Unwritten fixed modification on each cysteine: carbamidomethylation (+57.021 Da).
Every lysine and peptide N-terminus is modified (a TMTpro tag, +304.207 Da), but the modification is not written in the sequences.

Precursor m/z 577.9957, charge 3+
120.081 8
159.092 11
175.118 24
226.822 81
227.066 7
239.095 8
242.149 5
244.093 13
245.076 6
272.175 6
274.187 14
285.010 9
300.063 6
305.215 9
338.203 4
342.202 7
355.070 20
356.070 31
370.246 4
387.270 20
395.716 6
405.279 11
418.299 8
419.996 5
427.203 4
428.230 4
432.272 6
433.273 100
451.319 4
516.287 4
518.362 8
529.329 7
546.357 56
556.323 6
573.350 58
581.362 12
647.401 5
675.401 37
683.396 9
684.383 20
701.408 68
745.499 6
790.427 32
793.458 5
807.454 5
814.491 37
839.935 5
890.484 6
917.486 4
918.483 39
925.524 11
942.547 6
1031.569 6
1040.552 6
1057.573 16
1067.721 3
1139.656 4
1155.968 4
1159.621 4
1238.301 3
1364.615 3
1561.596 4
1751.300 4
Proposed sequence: QLEDQLQWLVR
Chance of being right: 99%
Mods: only the fixed ones
Theoretical neutral mass: 1730.9640 Da
Matched intensity: 70%
Bonds covered: 10 of 10
Protein's organism: Bdellovibrio bacteriovorus
Residues whose order the peaks leave open: none
Peak assignments: Imm-W = 159.092; y1 = 175.118; ED-H2O internal = 227.066; QL internal = 242.149; DQ internal = 244.093; ED internal = 245.076; y2 = 274.187; tag ion = 305.215; y3-NH3 = 370.246; y3 = 387.270; a1 = 405.279; LQW internal = 428.230; b1 = 433.273; a2 = 518.362; b2-NH3 = 529.329; b2 = 546.357; y4-NH3 = 556.323; y4 = 573.350; a3 = 647.401; b3 = 675.401; y5-NH3 = 684.383; y5 = 701.408; b4 = 790.427; y6 = 814.491; a5 = 890.484; b5 = 918.483; y7-NH3 = 925.524; y7 = 942.547; b6 = 1031.569; y8-NH3 = 1040.552; y8 = 1057.573; b7 = 1159.621

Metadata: The biological source of the sample is Bdellovibrio bacteriovorus HD100. The study measures the proteome of the predatory bacterium Bdellovibrio bacteriovorus HD100 across its whole predatory life cycle on Escherichia coli K-12 MG1655 prey, sampling from 15 min to 7 h after mixing, plus attack-phase predator and prey-only controls. Each biological replicate (five in total) was TMTpro 18-plex labelled with a pooled reference, then fractionated at high pH before LC-MS/MS. The protein sample was treated with trypsin for digestion. Mass spectrometer: Orbitrap Fusion Lumos.